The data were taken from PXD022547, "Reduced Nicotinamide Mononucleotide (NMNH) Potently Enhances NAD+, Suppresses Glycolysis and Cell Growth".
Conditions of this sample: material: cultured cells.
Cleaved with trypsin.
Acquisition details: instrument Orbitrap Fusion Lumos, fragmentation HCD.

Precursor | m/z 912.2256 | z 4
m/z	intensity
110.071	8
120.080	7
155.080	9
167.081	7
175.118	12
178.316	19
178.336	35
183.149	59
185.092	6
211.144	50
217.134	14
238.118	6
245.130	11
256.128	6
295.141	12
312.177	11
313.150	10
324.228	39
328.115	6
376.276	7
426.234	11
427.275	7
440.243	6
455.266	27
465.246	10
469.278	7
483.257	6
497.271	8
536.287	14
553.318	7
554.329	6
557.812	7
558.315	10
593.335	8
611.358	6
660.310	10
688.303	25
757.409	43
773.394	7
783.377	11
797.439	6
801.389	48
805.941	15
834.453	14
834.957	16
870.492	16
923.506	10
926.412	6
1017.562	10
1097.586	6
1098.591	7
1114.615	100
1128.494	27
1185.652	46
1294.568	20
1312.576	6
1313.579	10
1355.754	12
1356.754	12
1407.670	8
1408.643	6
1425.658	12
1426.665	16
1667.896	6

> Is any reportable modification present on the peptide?
No modifications to list.

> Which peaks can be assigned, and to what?
175.118 y1+ +R, 312.177 y2+ +H, 553.318 y4+ +LQ, 757.409 y6+ +GF, 870.492 y7+ +I, 1017.562 y8+ +F, 1114.615 y9+ +P, 557.812 y9++, 1185.652 y10+ +A, 593.335 y10++, 1355.754 y12+ +GI, 805.941 y15++ +PGT, 1667.896 y16+ +G, 834.453 y16++, 688.303 b6+, 801.389 b7+ +L, 1128.494 b10+ +PDD, 1312.576 b12+ +PS, 1425.658 b13+ +I, 536.287 y4-NH3+, 1097.586 y9-NH3+, 185.092 b2-H2O+, 783.377 b7-H2O+, 1294.568 b12-H2O+, 1408.643 b13-NH3+, 660.310 a6+, 773.394 a7+, 155.080 internal GP, 183.149 internal LP-CO, 211.144 internal LP, 217.134 internal IM-CO, 238.118 internal PGT-H2O, 245.130 internal IM, 256.128 internal PGT, 313.150 internal GPGT, 324.228 internal IPI, 328.115 internal PDD, 426.234 internal PGTGI, 455.266 internal PIIM, 465.246 internal FIGF, 497.271 internal PGTGIA, 611.358 internal PIIMVG, 110.071 immonium H, 120.080 immonium F, 834.957 y16++ iso1, 1098.591 y9-NH3+ iso1, 1313.579 b12+ iso1, 1356.754 y12+ iso1, 1426.665 b13+ iso1

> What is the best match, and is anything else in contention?
TTNSFHLPDDPSIPIIMVGPGTGIAPFIGFLQHR
Assignment confidence: near certain

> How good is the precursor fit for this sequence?
theoretical_mz=912.2276; error=-2.2 ppm.

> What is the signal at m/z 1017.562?
The annotation at m/z 1017.562 is y8+, which stands for the last 8 residues (FIGFLQHR), charge 1+.

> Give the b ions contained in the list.
b6, b7, b10, b12 and b13.

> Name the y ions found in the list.
y1, y2, y4, y6, y7, y8, y9, y10, y12, y15 and y16.